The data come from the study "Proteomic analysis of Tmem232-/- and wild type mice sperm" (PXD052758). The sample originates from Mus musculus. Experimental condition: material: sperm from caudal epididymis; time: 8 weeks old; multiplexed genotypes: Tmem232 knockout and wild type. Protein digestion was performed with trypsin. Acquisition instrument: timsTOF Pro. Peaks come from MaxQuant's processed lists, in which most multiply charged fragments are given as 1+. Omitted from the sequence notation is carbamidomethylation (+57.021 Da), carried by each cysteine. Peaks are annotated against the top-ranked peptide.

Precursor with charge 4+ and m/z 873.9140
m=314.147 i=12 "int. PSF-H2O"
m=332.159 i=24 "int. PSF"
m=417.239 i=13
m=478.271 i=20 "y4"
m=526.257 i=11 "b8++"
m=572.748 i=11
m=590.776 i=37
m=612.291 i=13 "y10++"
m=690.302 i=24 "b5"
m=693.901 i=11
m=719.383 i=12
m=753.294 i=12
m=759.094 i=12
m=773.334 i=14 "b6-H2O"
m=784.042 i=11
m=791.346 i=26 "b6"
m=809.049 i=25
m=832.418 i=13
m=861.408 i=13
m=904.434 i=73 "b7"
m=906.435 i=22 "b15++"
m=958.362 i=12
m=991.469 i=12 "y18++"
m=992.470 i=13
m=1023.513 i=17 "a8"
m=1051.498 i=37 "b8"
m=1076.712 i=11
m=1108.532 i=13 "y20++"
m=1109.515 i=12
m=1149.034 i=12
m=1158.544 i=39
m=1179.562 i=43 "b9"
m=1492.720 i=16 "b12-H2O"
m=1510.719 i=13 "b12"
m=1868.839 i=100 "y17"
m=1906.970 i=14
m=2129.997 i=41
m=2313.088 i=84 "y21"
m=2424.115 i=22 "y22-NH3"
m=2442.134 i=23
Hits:
* FRCPETLFQPSFIGMESAGIHETTYNSIMK as its M+1 isotope (90%)
Share of listed intensity explained: 63% | Observed mass: 3491.627 Da (M+1 peak) | Order not shown by the fragments: F1-E5, S11-F12, G14-M15, E16-I20, H21-N26, S27-K30